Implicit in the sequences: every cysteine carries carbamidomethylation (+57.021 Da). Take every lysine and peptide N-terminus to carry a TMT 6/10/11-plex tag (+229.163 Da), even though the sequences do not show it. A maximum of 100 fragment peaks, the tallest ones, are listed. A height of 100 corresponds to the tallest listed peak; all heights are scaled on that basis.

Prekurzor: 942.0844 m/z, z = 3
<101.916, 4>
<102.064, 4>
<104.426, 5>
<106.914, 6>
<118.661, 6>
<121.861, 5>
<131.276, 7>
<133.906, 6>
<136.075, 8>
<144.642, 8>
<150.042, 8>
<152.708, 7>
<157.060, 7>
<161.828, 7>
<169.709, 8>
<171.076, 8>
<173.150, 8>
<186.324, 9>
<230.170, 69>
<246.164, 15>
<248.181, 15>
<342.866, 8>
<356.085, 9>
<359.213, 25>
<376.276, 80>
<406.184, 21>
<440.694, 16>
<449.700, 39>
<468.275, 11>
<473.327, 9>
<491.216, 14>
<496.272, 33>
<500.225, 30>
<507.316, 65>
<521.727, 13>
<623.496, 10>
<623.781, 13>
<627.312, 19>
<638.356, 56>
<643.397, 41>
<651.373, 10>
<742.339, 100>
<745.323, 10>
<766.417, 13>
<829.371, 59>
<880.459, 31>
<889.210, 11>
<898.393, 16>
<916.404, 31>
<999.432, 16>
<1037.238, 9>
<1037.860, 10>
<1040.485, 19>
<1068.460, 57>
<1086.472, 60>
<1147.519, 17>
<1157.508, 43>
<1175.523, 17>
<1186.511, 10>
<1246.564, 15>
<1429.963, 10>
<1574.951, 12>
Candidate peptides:
1) Q[Deamidated]HMDSSTSAASSSNYCNQMMK, probability 0.99
PTMs: deamidation on Q1
Monoisotopic mass: 2823.2338 Da
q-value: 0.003
Observed mass: 2823.231 Da
Residues the ladder does not order: T7-A9, S11-Y15
Fragment assignments:
Imm-Y 136.075
cleaved tag 230.170
b1 359.213
y1 376.276
b5-H2O++ 406.184
b6-H2O++ 449.700
a2 468.275
b2 496.272
b7-H2O++ 500.225
y2 507.316
b10++ 623.781
b3 627.312
y3 638.356
b4 742.339
b13-H2O++ 745.323
y4 766.417
b5 829.371
y5 880.459
b6-H2O 898.393
b6 916.404
b7-H2O 999.432
y6 1040.485
b8-H2O 1086.472
a9 1147.519
b9-H2O 1157.508
b9 1175.523
b10 1246.564

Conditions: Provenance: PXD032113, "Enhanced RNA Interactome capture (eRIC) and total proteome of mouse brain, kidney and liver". Sample from Mus musculus. Experimental condition: strain: C57BL/6J; genotype: wild type. Proteins were cut into peptides with trypsin. Spectrometer: Orbitrap Fusion Lumos.